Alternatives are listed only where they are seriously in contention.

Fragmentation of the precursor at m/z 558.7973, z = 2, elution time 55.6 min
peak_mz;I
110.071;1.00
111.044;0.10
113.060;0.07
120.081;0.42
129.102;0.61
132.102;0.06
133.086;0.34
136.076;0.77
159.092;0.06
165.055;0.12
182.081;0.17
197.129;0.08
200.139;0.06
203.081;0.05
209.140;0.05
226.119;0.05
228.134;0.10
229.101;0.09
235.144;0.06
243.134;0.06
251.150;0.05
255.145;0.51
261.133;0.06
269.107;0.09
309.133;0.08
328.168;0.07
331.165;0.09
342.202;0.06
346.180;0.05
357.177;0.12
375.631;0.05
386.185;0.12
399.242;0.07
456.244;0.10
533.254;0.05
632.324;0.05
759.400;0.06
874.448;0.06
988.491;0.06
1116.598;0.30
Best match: KNLEVFMHV
Assignment confidence: 99%
Elemental formula: C51H81N13O13S
Theoretical neutral mass: 1115.5798 Da
Precursor error: +0.3 ppm
Intensity explained: 40%
Bonds covered: 6 of 8
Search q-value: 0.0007
Protein match: Fatty acyl-CoA reductase 1 (FAR1, Q8WVX9)
Position in protein: 143-151
Observed mass: 1115.580 Da
Order taken from the database: L3-E4, H8-V9
Peaks accounted for: 110.071 -> Imm-H, 255.145 -> y2, 120.081 -> Imm-F, 386.185 -> y3, 357.177 -> int(NLE), 456.244 -> int(NLEV), 874.448 -> y7, 988.491 -> y8, 342.202 -> int(LEV), 226.119 -> b2-17, 632.324 -> y5, 533.254 -> y4

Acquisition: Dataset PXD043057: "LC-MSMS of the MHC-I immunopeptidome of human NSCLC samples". Sample source (organism): Homo sapiens. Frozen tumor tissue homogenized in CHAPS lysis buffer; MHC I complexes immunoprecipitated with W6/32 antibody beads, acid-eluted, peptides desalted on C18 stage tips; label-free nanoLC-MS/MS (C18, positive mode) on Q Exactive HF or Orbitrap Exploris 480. Experimental condition: material: lung tumor tissue; clinical group: non-small cell lung carcinoma; extract: MHC class I immunoprecipitation (W6/32), eluted peptides. Data were acquired on peptides that had not been treated with a protease.